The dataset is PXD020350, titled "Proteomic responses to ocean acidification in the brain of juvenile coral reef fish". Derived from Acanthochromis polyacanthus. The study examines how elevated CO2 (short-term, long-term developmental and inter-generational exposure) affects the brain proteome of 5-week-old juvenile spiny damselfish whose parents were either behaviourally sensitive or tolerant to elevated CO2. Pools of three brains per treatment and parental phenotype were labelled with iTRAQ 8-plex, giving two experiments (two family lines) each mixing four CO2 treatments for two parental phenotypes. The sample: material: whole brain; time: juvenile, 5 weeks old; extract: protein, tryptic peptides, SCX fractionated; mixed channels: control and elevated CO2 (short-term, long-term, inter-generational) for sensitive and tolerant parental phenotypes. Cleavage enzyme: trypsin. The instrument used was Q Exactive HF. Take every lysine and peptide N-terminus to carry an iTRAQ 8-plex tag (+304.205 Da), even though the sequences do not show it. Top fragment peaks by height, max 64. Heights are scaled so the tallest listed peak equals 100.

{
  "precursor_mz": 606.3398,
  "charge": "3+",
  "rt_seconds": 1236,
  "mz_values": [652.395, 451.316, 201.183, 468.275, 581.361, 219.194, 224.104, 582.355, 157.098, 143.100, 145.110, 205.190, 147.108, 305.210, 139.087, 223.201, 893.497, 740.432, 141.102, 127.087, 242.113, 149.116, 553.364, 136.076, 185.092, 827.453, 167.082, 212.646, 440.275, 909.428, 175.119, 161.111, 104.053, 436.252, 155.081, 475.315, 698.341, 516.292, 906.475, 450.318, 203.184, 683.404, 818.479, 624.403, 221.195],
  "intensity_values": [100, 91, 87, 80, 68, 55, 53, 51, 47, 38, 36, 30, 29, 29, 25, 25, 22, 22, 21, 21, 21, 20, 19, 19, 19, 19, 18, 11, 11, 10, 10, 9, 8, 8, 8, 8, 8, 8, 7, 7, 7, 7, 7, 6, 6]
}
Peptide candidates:
1. YLAPSGPSGTMK	high, 99%
Modifications: only the fixed ones; Backbone bonds with an ion: 9 of 11; Species: Acanthochromis polyacanthus; Measured neutral mass: 1815.998 Da
Fragment ions:
y1: 451.316
y2: 582.355
y3: 683.404
y4: 740.432
y5: 827.453
b1: 468.275
b2: 581.361
b3: 652.395
b6: 893.497
b5-H2O: 818.479
a1: 440.275
a2: 553.364
a3: 624.403
int. GP-CO: 127.087
int. GP: 155.081
int. PS-CO: 157.098
int. PS-H2O: 167.082
int. PS: 185.092
int. PSG-H2O: 224.104
int. PSG: 242.113
immonium M: 104.053
immonium Y: 136.076
whole tag: 305.210